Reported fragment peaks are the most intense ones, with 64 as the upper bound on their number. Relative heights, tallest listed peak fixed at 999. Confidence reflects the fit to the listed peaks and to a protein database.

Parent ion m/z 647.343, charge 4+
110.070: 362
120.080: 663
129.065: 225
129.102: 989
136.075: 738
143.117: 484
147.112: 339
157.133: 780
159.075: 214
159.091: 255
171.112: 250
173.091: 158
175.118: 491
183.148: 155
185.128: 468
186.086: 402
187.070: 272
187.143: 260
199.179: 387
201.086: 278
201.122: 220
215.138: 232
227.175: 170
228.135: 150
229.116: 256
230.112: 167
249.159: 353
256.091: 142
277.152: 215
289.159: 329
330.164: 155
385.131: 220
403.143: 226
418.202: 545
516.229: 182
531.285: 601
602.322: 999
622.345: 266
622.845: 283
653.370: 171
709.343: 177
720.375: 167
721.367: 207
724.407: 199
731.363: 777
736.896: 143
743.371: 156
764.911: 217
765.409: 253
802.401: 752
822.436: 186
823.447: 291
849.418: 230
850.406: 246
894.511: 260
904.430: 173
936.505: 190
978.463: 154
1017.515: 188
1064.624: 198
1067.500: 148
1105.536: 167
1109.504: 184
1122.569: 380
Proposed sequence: KVEVTKENTTIIDGAGQAEAIENR [90%]
Modifications: none | Elemental formula: C108H184N32O41 | Share of listed intensity explained: 30% | Bonds covered: 9 of 23 | Neutral mass: 2585.343 Da | Order not shown by the fragments: K1-I11, I12-G14, A15-Q17
Labelled peaks:
110.070: 362 (?)
120.080: 663 (?)
129.065: 225 (?)
129.102: 989 (?)
136.075: 738 (?)
143.117: 484 (?)
147.112: 339 (?)
157.133: 780 (?)
159.075: 214 (?)
159.091: 255 (?)
171.112: 250 (?)
173.091: 158 (?)
175.118: 491 (y1)
183.148: 155 (?)
185.128: 468 (?)
186.086: 402 (int GAG)
187.070: 272 (?)
187.143: 260 (?)
199.179: 387 (?)
201.086: 278 (?)
201.122: 220 (?)
215.138: 232 (?)
227.175: 170 (?)
228.135: 150 (?)
229.116: 256 (?)
230.112: 167 (?)
249.159: 353 (?)
256.091: 142 (?)
277.152: 215 (?)
289.159: 329 (y2)
330.164: 155 (int EVT)
385.131: 220 (?)
403.143: 226 (?)
418.202: 545 (y3)
516.229: 182 (?)
531.285: 601 (y4)
602.322: 999 (y5)
622.345: 266 (b11++)
622.845: 283 (b11++ 13C)
653.370: 171 (?)
709.343: 177 (?)
720.375: 167 (?)
721.367: 207 (?)
724.407: 199 (?)
731.363: 777 (y6)
736.896: 143 (?)
743.371: 156 (?)
764.911: 217 (b14++)
765.409: 253 (b14++ 13C)
802.401: 752 (y7)
822.436: 186 (?)
823.447: 291 (?)
849.418: 230 (?)
850.406: 246 (?)
894.511: 260 (?)
904.430: 173 (?)
936.505: 190 (?)
978.463: 154 (?)
1017.515: 188 (?)
1064.624: 198 (?)
1067.500: 148 (?)
1105.536: 167 (?)
1109.504: 184 (?)
1122.569: 380 (?)

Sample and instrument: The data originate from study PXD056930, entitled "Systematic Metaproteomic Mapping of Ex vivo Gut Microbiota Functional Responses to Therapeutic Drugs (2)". The sample: organism: human gut metagenome; material: feces (ex vivo cultured gut microbiota). The enzyme used for digestion was trypsin. The instrument in this experiment was Orbitrap Exploris 480; ions were fragmented by HCD.